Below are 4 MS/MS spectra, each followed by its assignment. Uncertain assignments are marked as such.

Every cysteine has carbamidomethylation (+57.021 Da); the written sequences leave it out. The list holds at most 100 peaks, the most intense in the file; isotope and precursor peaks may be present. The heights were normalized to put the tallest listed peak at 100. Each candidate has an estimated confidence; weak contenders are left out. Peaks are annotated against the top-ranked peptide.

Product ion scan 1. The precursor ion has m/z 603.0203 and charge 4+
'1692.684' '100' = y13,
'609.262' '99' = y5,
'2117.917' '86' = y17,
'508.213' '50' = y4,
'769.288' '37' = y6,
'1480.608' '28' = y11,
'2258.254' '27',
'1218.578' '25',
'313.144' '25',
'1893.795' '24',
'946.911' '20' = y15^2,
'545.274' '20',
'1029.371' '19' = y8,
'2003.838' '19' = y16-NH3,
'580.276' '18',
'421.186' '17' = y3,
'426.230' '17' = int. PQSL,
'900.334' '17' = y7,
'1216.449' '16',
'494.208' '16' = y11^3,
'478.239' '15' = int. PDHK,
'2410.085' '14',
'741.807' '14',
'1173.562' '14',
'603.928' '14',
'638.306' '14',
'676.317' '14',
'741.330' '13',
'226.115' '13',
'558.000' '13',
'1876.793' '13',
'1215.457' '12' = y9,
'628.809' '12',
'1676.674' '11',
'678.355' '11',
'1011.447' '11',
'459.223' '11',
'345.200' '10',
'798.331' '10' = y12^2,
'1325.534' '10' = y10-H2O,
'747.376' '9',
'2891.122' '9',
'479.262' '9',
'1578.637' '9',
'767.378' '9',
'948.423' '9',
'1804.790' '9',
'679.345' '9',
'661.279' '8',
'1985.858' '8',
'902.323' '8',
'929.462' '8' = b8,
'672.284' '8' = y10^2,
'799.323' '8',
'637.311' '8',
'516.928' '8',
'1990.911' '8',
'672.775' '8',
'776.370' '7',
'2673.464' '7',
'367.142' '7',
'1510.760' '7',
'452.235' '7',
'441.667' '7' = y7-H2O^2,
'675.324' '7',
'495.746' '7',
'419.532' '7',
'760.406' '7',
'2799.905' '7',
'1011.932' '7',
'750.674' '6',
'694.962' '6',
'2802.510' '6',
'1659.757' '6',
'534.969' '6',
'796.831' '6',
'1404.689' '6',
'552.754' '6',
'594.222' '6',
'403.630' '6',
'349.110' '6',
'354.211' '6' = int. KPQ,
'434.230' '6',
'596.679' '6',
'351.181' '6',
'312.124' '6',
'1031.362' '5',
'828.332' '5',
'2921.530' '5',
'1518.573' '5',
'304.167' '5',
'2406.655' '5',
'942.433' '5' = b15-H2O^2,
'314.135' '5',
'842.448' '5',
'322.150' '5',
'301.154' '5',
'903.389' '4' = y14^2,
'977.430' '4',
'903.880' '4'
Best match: YKPQSLPDHKWEMCTSMDR (strong, 90%)
Mods: only the fixed ones; Mass error: -7.9 ppm

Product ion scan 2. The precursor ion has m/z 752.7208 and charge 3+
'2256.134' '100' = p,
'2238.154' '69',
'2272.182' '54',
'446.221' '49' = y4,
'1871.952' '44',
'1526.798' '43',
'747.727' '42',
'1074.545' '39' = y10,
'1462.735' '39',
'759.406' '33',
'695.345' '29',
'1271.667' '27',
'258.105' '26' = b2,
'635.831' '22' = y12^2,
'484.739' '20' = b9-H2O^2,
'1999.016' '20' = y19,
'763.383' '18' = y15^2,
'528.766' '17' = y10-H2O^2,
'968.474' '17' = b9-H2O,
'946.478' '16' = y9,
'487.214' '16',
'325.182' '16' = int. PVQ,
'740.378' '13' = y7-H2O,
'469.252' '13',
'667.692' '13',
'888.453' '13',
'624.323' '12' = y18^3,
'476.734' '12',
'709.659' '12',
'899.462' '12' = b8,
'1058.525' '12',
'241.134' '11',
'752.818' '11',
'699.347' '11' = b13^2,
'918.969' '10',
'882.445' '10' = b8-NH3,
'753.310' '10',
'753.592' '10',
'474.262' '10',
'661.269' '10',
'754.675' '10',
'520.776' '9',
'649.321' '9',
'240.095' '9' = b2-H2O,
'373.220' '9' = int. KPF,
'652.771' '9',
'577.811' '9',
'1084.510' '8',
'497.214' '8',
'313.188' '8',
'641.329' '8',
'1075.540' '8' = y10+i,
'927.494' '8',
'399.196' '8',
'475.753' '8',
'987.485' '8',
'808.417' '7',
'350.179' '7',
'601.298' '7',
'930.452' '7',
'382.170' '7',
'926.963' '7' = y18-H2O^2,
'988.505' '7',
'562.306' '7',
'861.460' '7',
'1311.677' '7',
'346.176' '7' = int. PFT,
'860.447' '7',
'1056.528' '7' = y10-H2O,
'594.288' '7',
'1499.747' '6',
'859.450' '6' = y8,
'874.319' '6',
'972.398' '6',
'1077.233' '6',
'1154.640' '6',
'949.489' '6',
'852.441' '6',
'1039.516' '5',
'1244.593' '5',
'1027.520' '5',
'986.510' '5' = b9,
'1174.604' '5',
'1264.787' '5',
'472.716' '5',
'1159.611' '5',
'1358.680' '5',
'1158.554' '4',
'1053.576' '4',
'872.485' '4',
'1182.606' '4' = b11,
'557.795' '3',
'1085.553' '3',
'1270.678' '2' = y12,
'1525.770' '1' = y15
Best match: EQKPFTPASPVQSTPSKPSDK (strong, 90%)
Mods: none; Mass error: -1.2 ppm

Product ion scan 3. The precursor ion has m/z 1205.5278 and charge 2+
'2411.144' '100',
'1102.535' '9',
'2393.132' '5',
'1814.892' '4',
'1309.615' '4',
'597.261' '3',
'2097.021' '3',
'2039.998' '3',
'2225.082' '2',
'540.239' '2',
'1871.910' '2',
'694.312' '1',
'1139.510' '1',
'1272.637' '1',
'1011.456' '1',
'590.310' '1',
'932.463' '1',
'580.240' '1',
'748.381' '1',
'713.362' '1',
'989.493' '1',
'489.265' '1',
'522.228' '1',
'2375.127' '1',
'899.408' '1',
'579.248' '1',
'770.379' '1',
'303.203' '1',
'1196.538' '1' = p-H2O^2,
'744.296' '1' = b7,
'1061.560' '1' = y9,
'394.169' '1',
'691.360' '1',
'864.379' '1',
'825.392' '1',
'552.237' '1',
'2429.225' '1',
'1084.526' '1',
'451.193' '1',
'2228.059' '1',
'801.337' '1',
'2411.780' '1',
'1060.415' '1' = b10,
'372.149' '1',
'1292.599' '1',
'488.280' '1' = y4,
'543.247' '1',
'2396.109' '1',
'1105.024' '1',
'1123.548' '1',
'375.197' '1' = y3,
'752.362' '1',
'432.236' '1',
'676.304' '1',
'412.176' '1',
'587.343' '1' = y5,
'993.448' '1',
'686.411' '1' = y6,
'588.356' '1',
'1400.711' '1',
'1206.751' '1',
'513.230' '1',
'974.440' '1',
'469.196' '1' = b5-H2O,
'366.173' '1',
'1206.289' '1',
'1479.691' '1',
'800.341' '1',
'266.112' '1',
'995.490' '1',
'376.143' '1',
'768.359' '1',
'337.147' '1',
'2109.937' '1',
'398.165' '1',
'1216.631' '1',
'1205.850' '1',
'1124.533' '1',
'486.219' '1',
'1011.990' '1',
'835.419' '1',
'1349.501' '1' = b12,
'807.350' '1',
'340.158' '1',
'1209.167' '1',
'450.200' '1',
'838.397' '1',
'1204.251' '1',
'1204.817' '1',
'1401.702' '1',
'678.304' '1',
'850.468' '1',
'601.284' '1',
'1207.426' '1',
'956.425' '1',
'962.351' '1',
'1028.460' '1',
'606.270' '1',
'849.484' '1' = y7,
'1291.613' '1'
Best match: APSACQEGCVCEPDYVVLNNK (weak, 60%)

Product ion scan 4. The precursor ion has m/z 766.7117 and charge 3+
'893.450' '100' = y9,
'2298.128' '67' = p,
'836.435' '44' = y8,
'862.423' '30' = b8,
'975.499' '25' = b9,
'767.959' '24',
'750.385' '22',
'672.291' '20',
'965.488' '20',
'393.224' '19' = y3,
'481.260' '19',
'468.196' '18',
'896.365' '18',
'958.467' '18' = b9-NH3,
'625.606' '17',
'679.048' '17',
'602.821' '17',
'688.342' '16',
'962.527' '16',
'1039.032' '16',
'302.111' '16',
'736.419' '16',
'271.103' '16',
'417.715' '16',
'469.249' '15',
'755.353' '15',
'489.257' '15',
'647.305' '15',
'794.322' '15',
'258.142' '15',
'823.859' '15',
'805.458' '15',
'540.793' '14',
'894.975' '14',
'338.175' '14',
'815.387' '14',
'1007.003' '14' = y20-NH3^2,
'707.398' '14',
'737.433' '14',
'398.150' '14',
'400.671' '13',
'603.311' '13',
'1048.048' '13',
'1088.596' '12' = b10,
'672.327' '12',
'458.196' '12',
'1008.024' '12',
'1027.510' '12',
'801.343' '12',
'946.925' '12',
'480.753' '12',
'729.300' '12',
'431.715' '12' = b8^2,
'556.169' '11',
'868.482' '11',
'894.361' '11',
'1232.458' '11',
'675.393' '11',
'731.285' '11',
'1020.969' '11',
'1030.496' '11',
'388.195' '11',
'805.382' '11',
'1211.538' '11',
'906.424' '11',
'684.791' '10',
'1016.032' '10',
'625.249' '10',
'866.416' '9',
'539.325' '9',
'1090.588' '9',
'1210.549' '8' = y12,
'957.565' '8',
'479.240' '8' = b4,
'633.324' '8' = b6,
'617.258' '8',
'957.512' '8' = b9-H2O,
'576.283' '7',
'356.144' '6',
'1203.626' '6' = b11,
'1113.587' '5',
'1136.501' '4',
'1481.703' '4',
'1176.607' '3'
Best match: MHPLPGTQLLDMAGGTGDIAFR (strong, 90%)
Mods: none; Mass error: -7.1 ppm

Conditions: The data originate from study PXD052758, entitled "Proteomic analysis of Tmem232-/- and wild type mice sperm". Sample from Mus musculus. Cleavage enzyme: trypsin. The instrument used was timsTOF Pro. Where isotope peaks gave a fragment's charge, it was converted to its singly charged m/z.